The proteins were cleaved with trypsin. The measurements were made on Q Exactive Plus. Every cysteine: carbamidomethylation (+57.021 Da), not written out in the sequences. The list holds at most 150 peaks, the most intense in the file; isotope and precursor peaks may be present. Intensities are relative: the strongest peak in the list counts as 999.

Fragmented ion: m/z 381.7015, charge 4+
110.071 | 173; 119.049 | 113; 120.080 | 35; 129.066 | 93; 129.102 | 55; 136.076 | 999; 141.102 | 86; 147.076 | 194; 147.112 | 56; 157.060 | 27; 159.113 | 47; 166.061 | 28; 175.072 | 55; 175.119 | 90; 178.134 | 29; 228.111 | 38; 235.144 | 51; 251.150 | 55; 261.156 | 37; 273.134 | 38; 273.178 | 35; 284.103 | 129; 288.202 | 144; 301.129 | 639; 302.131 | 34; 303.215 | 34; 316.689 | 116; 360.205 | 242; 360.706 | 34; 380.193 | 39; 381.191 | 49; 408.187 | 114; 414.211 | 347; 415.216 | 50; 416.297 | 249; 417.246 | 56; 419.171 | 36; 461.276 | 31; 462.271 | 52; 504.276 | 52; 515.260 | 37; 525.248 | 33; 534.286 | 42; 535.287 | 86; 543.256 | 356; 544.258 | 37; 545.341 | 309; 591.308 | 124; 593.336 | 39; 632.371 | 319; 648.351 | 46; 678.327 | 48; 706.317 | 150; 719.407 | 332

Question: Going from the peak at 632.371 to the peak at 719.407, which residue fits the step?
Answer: The residue mass of serine (S) is 87.032, which matches the gap of 87.036.

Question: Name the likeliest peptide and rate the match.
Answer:
1. YHLEYVSSELRK | secure, 99%

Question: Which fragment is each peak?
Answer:
147.112 y1
303.215 y2
416.297 y3
545.341 y4
273.178 y4 2+
632.371 y5
316.689 y5 2+
719.407 y6
360.205 y6 2+
301.129 b2
414.211 b3
543.256 b4
706.317 b5
129.102 y1-H2O
525.248 b4-H2O
273.134 a2
515.260 a4
678.327 a5
147.076 int. SS-CO
157.060 int. SS-H2O
175.072 int. SS
251.150 int. HL
380.193 int. HLE
110.071 imm. H
136.076 imm. Y
302.131 b2 13C
360.706 y6 2+ 13C
415.216 b3 13C
544.258 b4 13C

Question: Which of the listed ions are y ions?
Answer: y1, y2, y3, y4, y5 and y6.

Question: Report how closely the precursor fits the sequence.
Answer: The m/z calculates to 381.7018, so the error is -0.7 ppm.